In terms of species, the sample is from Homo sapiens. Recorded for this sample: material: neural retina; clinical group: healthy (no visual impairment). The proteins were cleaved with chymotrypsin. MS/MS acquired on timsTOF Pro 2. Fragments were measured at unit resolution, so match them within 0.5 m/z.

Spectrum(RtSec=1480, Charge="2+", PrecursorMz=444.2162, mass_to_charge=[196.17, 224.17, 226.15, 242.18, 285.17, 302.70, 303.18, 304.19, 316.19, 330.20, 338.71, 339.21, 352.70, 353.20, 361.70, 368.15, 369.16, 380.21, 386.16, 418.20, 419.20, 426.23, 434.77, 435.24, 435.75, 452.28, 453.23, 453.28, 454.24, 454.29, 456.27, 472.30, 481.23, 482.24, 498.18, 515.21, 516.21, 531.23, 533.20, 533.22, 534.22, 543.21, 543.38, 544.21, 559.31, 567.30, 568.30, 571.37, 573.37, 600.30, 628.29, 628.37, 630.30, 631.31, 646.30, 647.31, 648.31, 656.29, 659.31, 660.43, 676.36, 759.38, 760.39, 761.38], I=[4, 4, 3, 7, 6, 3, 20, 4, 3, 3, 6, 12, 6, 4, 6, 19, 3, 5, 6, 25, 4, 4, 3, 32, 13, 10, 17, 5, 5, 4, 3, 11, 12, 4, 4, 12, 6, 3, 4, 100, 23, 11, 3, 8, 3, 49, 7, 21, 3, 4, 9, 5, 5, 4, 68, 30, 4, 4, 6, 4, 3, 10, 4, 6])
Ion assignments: 303.18 -> y2, 418.20 -> y3, 533.22 -> y4, 646.30 -> y5, 759.38 -> y6, 242.18 -> b2, 285.17 -> y2-H2O, 515.21 -> y4-H2O, 628.29 -> y5-H2O, 224.17 -> b2-H2O, 452.28 -> b4-H2O, 453.23 -> b4-NH3, 567.30 -> b5-H2O, 435.24 -> parent-H2O 2+, 419.20 -> y3 isotope, 534.22 -> y4 isotope, 647.31 -> y5 isotope, 760.39 -> y6 isotope
Top candidate: QLIDDHF
How sure: near certain, 98%
PTMs: none; Chemical formula: C40H58N10O13; Calculated mass: 886.4185 Da; Intensity explained: 62%; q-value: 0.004; Termini: one end was not made by the enzyme; Order taken from the database: H6-F7